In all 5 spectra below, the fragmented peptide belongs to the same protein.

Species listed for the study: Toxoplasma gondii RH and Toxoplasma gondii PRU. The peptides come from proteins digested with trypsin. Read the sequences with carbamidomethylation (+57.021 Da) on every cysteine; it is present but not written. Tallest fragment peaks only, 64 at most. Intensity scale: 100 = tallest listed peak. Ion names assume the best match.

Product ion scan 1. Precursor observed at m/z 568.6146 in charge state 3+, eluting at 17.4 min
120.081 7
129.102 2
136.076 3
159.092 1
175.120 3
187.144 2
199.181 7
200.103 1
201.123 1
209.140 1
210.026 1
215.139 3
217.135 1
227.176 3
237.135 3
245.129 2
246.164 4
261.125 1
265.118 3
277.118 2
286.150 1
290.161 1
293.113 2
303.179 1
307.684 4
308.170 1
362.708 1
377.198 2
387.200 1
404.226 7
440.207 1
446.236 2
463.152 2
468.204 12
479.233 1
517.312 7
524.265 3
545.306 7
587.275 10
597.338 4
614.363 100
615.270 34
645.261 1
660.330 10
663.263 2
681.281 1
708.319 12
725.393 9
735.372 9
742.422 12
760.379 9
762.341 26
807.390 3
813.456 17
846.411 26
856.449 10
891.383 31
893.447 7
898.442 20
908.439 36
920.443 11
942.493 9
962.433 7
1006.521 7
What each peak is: y1 at 175.120, y2 at 303.179, y3 at 404.226, y4 at 517.312, y5 at 614.363, y5++ at 307.684, y6 at 742.422, y7 at 813.456, y8 at 942.493, b2 at 237.135, b3 at 308.170, b4 at 468.204, b5 at 615.270, b6 at 762.341, b7 at 891.383, y2-NH3 at 286.150, y3-NH3 at 387.200, y5-NH3 at 597.338, y6-NH3 at 725.393, y6-H2O++ at 362.708, b3-H2O at 290.161, a2 at 209.140, a4 at 440.207, a5 at 587.275, int(LT-CO) at 187.144, int(AQ) at 200.103, int(LT) at 215.139, int(FE) at 277.118, immonium F at 120.081
Sequence: HVACFFEAQPLTQR
Match confidence: almost certain
Alternative assignments: none found

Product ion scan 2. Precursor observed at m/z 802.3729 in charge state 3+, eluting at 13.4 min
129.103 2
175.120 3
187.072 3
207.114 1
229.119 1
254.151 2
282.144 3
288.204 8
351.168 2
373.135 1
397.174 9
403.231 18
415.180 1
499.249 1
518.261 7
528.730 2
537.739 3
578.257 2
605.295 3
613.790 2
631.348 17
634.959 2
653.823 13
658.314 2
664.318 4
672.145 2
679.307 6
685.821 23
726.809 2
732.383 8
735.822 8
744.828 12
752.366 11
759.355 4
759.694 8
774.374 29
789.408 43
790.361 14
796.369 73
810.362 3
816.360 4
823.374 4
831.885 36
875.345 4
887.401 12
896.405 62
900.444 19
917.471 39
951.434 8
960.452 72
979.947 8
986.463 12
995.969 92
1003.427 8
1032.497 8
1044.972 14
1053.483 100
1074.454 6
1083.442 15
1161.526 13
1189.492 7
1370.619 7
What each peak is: y1 at 175.120, y3 at 403.231, y4 at 518.261, y5 at 631.348, y6 at 732.383, y7 at 789.408, y8 at 917.471, y9 at 1032.497, y10 at 1161.526, y13++ at 774.374, y14++ at 831.885, y15++ at 896.405, y16++ at 960.452, y17++ at 995.969, y18++ at 1053.483, b2 at 187.072, b4 at 415.180, b13++ at 744.828, y8-NH3 at 900.444, y14-NH3++ at 823.374, y15-H2O++ at 887.401, y18-NH3++ at 1044.972, b3-H2O at 282.144, b4-H2O at 397.174, b11-H2O++ at 613.790, b13-H2O++ at 735.822, precursor-H2O+++ at 796.369, int(LD) at 229.119, int(EDQ) at 373.135
Sequence: EGLDAKEDRTEEDQGTLDVER
Match confidence: almost certain
Alternative assignments: none found

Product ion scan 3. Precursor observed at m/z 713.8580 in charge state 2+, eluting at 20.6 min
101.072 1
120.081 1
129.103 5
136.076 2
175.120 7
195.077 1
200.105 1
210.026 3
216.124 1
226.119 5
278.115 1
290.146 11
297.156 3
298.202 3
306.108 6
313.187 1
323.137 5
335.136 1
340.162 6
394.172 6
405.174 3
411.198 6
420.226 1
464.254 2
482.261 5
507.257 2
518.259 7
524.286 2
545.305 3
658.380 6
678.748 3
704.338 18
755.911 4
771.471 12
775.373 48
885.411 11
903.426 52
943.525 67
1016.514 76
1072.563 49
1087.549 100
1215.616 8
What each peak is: y1 at 175.120, y2 at 290.146, y3 at 405.174, y4 at 518.259, y5 at 704.338, y6 at 775.373, y7 at 903.426, y8 at 1016.514, y9 at 1087.549, y10 at 1215.616, b3 at 340.162, b4 at 411.198, b5 at 524.286, y7-H2O at 885.411, b2-NH3 at 195.077, b3-NH3 at 323.137, b4-NH3 at 394.172, b5-NH3 at 507.257, int(QA) at 200.105, int(PQ) at 226.119, int(PQA) at 297.156, int(QAL) at 313.187, immonium Q at 101.072
Sequence: NPQALQAWLDDR
Match confidence: almost certain
Alternative assignments: none found

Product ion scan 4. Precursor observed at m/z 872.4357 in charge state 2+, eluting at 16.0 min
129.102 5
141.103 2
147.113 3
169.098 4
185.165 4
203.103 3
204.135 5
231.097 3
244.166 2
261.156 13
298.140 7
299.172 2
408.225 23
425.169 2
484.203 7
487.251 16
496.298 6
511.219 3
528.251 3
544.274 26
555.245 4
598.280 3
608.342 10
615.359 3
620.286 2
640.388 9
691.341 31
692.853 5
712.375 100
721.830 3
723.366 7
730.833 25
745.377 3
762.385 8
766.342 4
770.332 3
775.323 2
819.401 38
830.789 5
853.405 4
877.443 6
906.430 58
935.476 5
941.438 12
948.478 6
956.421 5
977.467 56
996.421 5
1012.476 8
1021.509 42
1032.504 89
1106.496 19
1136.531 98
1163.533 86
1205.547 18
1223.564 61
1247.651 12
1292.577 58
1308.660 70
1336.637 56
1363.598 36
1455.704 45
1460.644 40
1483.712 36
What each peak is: y1 at 147.113, y2 at 204.135, y3 at 261.156, y4 at 408.225, y6 at 608.342, y7 at 723.366, y10 at 1032.504, b3 at 299.172, b7 at 712.375, b10 at 1021.509, b11 at 1136.531, b12 at 1223.564, b13 at 1336.637, b14 at 1483.712, y1-H2O at 129.102, b12-H2O at 1205.547, a13 at 1308.660, int(DPPD) at 425.169
Sequence: ALNAARDPPDDSLFGGK
Match confidence: almost certain
Alternative assignments: none found

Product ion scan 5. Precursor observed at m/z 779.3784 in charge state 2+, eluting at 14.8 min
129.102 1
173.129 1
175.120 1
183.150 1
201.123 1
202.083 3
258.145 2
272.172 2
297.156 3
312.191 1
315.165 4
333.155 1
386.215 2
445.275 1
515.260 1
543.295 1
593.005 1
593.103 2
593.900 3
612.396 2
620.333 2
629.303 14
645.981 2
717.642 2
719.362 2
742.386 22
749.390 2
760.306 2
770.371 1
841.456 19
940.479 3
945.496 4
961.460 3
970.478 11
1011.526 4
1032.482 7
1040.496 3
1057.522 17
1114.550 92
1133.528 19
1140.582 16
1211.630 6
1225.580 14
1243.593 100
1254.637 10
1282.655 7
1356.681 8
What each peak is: y1 at 175.120, y2 at 272.172, y3 at 386.215, y4 at 515.260, y5 at 629.303, y6 at 742.386, y7 at 841.456, y9 at 1057.522, y10 at 1114.550, y11 at 1243.593, y12 at 1356.681, b2 at 202.083, b3 at 315.165, y9-NH3 at 1040.496, y11-H2O at 1225.580, b3-H2O at 297.156, precursor-H2O++ at 770.371, int(SI-CO) at 173.129, int(SI) at 201.123
Sequence: NSIEGSEVLNENPR
Match confidence: almost certain
Alternative assignments: none found

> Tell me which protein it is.
Corepressor complex CRC230 (BN1205_106750, A0A0F7V117, Toxoplasma gondii).